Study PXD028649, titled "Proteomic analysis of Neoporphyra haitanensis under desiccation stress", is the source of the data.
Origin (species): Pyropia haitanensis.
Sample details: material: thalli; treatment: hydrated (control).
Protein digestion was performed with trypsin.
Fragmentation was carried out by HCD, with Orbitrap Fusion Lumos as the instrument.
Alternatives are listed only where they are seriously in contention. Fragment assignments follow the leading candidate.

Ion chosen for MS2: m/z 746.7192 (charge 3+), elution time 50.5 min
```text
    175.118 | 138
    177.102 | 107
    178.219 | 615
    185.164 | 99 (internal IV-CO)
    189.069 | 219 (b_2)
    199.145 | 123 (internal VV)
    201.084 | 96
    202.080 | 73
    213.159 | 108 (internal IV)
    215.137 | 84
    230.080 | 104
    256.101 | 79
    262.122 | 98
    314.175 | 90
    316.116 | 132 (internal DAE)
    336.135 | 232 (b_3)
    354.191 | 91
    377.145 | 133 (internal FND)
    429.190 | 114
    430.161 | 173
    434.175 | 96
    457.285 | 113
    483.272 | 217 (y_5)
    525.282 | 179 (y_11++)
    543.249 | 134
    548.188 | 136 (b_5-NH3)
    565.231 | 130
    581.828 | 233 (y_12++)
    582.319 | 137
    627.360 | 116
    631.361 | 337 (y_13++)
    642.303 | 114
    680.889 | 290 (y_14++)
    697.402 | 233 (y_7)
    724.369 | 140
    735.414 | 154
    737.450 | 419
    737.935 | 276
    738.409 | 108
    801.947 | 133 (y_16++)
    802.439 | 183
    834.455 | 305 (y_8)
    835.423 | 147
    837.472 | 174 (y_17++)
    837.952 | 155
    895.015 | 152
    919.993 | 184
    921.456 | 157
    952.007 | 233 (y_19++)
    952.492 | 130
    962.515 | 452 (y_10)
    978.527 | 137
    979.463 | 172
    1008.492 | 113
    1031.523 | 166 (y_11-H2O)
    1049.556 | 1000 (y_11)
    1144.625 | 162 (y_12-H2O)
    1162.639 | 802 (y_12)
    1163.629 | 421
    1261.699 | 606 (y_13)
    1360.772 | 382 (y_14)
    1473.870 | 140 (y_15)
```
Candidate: MGFNDAEIVVLSGAHTLGAAHK
Est. probability: 0.99
Chemical formula: C98H156N28O30S
Precursor mass error: +4.2 ppm
Bonds covered: 13 of 21
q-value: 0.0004
Residues whose order the peaks leave open: M1-G2, N4-D5, G13-A14, T16-L17, G18-K22